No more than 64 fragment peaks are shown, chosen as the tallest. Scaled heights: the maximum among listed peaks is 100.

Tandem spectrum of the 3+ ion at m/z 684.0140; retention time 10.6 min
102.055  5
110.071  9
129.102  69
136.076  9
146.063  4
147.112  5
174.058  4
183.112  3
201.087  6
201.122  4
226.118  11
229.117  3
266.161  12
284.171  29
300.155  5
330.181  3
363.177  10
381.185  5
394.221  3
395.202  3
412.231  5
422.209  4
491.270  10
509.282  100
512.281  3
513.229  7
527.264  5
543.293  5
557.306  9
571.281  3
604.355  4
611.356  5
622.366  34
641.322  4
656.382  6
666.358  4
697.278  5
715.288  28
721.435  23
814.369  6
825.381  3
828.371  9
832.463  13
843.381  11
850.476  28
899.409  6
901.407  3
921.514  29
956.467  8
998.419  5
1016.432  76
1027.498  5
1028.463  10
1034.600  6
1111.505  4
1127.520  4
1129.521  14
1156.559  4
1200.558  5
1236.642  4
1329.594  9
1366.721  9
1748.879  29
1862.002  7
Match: [Acetyl]-MKPGATGESDLAEVLPQHK, probability 0.99
PTMs: acetylation on the N-terminus
Molecular formula: C88H144N24O30S
Monoisotopic mass: 2049.0201 Da
Error: +0.0 ppm
Measured neutral mass: 2049.020 Da
Assigned peaks:
147.112 → y1
284.171 → y2
412.231 → y3
509.282 → y4
622.366 → y5
721.435 → y6
850.476 → y7
921.514 → y8
1034.600 → y9
1748.879 → y17
174.058 → b1
527.264 → b5
814.369 → b8
901.407 → b9
1016.432 → b10
1129.521 → b11
1200.558 → b12
1329.594 → b13
129.102 → y1-H2O
266.161 → y2-H2O
394.221 → y3-H2O
395.202 → y3-NH3
491.270 → y4-H2O
832.463 → y7-H2O
998.419 → b10-H2O
1111.505 → b11-H2O
146.063 → a1
201.087 → internal-AE
201.122 → internal-DL-CO
226.118 → internal-PQ
229.117 → internal-DL
300.155 → internal-DLA
363.177 → internal-PQH
513.229 → internal-PGATGE
102.055 → imm(E)
110.071 → imm(H)

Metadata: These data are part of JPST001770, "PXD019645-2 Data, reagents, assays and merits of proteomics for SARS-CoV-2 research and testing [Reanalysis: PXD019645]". Enzymatic digestion was performed using trypsin. Spectra were acquired on Orbitrap Fusion Lumos.